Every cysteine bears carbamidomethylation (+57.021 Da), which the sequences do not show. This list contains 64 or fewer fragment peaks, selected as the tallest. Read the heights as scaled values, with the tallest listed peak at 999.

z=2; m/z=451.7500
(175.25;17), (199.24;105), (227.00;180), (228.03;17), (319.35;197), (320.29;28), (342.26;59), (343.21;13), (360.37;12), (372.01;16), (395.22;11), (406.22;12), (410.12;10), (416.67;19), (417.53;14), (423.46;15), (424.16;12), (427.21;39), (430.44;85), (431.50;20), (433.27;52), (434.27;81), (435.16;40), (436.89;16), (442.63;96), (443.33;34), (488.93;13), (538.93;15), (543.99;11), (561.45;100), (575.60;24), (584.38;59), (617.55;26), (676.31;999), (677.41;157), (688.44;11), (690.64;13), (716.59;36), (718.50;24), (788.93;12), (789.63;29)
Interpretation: LLDLQ[Deamidated]GSR - 98%
Mods: deamidation on Q5
Precursor mass error: -1.6 ppm
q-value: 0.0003
Protein: Amine oxidase domain-containing protein (BN1708_012884, A0A0G4KUN9)
Residues: 444-451
Neutral mass: 901.485 Da
Order not shown by the fragments: L4-Q5, G6-R8
Labelled peaks:
a2	199.24
b2	227.00
y3	319.35
b3	342.26
y4-18	430.44
y4-18 M+1	431.50
p-18^2+	442.63
y5	561.45
b5	584.38
y6	676.31
y6 M+1	677.41
y7	789.63

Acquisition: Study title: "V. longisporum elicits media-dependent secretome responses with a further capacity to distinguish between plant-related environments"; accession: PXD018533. The sample analysed here came from Verticillium longisporum. Recorded for this sample: strain: Vl43; material: culture supernatant (exoproteome); medium: simulated xylem medium; time: 4 days in test medium after 4 days pre-culture. Peptides were generated by digestion with trypsin. Run on LTQ Orbitrap Velos, fragmented with CID. Expect fragment mass errors of up to 0.5 m/z.